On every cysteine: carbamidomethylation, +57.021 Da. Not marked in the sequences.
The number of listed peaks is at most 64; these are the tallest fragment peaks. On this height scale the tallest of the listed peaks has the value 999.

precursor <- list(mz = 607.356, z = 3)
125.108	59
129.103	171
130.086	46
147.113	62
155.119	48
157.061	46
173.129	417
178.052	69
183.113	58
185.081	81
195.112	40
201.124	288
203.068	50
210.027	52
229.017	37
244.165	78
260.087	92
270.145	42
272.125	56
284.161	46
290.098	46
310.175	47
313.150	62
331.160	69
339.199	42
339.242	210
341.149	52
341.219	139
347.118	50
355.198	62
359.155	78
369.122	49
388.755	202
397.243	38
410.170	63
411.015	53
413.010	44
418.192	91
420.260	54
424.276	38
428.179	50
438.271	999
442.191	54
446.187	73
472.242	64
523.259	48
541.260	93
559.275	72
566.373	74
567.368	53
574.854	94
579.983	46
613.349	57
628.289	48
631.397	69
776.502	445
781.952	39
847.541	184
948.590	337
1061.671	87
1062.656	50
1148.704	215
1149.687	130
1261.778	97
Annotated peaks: {"147.113": "y(1)", "244.165": "y(2)", "341.219": "y(3)", "438.271": "y(4)", "776.502": "y(7)", "388.755": "y(7)^2", "847.541": "y(8)", "424.276": "y(8)^2", "948.590": "y(9)", "1061.671": "y(10)", "1148.704": "y(11)", "574.854": "y(11)^2", "1261.778": "y(12)", "631.397": "y(12)^2", "201.124": "b(2)", "559.275": "b(6)", "129.103": "y(1)-H2O", "130.086": "y(1)-NH3", "420.260": "y(4)-H2O", "183.113": "b(2)-H2O", "270.145": "b(3)-H2O", "442.191": "b(5)-H2O", "541.260": "b(6)-H2O", "173.129": "a(2)", "195.112": "int PP", "203.068": "int SD", "260.087": "int SDG", "272.125": "int DGV", "290.098": "int SSD", "339.242": "int PLK", "347.118": "int SSDG", "359.155": "int SDGV"}
Sequence: LSSDGVLSITAPLKPPPK
Confidence in the match: very high, 99%
PTMs: none
Formula: C83H142N20O25
Theoretical neutral mass: 1819.0455 Da
Explained intensity: 73%
Bond coverage: 11 of 17
Neutral mass: 1819.046 Da

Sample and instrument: Cleaved with trypsin. Setup: Q Exactive, HCD.